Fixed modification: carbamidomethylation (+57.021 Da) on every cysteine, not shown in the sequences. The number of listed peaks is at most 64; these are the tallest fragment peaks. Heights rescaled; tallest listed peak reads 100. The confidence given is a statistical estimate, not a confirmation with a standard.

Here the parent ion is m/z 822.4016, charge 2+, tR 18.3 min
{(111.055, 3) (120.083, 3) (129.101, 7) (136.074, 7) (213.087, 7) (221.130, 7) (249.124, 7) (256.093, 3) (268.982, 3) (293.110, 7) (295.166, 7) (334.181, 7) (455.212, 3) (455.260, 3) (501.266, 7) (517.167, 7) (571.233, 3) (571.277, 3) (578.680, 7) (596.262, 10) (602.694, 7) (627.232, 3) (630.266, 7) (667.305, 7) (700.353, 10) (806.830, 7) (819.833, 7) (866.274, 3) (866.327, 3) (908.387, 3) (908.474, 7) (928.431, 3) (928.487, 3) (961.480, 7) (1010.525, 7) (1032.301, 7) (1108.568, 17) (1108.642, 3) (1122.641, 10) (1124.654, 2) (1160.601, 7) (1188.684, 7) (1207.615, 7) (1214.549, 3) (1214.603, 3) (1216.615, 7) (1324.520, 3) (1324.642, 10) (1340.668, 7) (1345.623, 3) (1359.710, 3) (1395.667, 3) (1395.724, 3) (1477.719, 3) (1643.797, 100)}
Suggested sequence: TFASEAELKAYEER
Estimated confidence: strong, 90%
Molecular formula: C72H110N18O26; Theoretical neutral mass: 1642.7839 Da; Cleavages seen: 6 of 13; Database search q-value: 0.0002; Measured neutral mass: 1642.789 Da; Residues whose order the peaks leave open: T1-F2, S4-E5, A6-E7, L8-K9, Y11-R14
Identified fragments:
- prec, 1643.797
- y9, 1108.568
- y4, 596.262
- y11, 1324.642
- imm. Y, 136.074
- a2, 221.130
- b2, 249.124
- y5, 667.305
- y7, 908.474
- y12, 1395.667
- imm. F, 120.083

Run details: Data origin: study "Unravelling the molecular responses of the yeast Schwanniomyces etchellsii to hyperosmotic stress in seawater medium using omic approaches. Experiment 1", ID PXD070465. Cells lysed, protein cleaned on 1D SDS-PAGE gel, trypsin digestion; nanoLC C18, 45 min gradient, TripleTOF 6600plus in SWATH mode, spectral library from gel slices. Sample details: organism: Schwanniomyces etchellsii; strain: CECT 11406; material: yeast cells. The proteins had been digested by trypsin. Tandem mass spectra were obtained on TripleTOF 6600+.